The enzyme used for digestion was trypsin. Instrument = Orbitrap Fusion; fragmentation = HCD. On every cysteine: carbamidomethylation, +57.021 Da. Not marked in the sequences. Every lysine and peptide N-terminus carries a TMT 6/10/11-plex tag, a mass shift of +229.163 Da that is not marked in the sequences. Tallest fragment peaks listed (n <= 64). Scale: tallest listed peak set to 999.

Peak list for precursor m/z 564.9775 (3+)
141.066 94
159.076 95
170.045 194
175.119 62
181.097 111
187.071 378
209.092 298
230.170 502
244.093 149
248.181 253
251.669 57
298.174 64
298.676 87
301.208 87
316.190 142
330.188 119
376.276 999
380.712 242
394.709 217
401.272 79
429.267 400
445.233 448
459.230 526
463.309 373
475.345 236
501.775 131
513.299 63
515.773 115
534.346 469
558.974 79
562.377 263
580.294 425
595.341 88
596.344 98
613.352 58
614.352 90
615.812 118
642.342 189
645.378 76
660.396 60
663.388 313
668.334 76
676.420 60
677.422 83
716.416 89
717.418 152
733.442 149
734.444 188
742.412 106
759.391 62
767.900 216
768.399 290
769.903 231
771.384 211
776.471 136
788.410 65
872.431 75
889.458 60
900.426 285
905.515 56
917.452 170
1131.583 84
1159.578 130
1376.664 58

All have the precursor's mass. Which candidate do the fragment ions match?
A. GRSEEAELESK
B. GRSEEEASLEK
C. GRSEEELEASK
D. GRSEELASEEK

(C)

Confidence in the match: secure
Peak annotations: 141.07 (int(AS-H2O)), 159.08 (int(AS)), 230.17 (tag ion), 330.19 (b4(2+)), 376.28 (y1), 394.71 (b5(2+)), 459.23 (b6(2+)), 463.31 (y2), 513.30 (b3-NH3), 515.77 (b7(2+)), 534.35 (y3), 558.97 (precursor-H2O(3+)), 580.29 (b8(2+)), 615.81 (b9(2+)), 642.34 (b4-NH3), 645.38 (y4-H2O), 663.39 (y4), 771.38 (b5-NH3), 776.47 (y5), 788.41 (b5), 889.46 (a6), 900.43 (b6-NH3), 905.52 (y6), 917.45 (b6), 1131.58 (a8), 1159.58 (b8)